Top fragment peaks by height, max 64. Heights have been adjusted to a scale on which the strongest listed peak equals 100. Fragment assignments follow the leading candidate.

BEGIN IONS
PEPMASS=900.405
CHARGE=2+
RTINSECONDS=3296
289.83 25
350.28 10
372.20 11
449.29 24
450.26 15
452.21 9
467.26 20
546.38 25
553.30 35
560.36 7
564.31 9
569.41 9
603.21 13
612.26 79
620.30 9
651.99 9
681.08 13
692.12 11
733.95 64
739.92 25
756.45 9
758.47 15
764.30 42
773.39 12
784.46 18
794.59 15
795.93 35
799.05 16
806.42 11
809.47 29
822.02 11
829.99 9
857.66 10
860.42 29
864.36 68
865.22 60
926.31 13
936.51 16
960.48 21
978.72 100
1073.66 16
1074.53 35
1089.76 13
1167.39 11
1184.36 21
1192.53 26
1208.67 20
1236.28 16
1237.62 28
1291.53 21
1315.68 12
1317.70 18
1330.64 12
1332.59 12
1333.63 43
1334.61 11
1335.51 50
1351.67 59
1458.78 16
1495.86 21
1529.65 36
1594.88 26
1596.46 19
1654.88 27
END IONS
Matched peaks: 449.29 is y5+, 564.31 is y6+ +D, 864.36 is y8+ +HY, 978.72 is y9+ +N, 756.45 is y13++, 829.99 is y14++ +F, 452.21 is b3+ +[Formyl]-IFY, 936.51 is b7+, 1073.66 is b8+ +H, 1351.67 is b10+ +YD, 1495.86 is b12+ +GS, 799.05 is b13++ +T, 546.38 is y6-H2O+, 960.48 is y9-H2O+, 1330.64 is y12-H2O+, 1333.63 is b10-H2O+, 794.59 is a6+
Candidates, best first:
* [Formyl]-IFYNQQNHYDGSTGK (good)
Modifications: formylation on the N-terminus | Calculated mass: 1798.7911 Da | Backbone bonds with an ion: 10 of 14 | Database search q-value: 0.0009 | Source protein: Adiponectin (ADIPOQ, Q15848) | Stretches of unproven order: N4-Q6, G11-S12, G14-K15

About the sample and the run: Material from Homo sapiens was analysed. Plasma immunodepleted of 14 abundant proteins (MARS-14), acetone precipitated, S-Trap trypsin digestion; nanoLC (125 min gradient, C18) on Orbitrap Elite, label-free quantification with MaxQuant. The sample: material: blood plasma, immunodepleted of 14 abundant proteins. The sample was digested using trypsin. Instrument: LTQ Orbitrap Elite (fragmentation by CID). Low-resolution MS/MS; allow 0.5 m/z on fragment masses.